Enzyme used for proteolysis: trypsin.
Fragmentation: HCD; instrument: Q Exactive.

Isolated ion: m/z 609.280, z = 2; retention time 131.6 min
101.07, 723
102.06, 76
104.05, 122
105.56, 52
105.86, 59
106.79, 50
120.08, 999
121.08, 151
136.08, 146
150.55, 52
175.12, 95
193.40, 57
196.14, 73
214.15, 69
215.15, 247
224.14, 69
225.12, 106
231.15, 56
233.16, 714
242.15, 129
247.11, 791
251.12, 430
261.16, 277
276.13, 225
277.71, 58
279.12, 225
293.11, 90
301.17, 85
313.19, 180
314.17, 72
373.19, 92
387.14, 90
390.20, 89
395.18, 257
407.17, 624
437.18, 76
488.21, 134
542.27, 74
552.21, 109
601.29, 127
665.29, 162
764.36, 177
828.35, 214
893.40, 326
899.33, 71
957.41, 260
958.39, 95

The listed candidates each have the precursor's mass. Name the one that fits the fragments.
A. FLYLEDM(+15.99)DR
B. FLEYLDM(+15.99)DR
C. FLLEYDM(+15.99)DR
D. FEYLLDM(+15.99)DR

B = FLEYLDM(+15.99)DR. b and y ions matched to peaks: 5 for A, 8 for B, 5 for C and 4 for D.

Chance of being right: 0.99
Ions assigned:
102.06 imm E
104.05 imm M
120.08 imm F
136.08 imm Y
175.12 y1
233.16 a2
261.16 b2
373.19 y3-CH4SO
390.20 b3
437.18 y3
488.21 y4-CH4SO
552.21 y4
601.29 y5-CH4SO
665.29 y5
764.36 y6-CH4SO
828.35 y6
893.40 y7-CH4SO
957.41 y7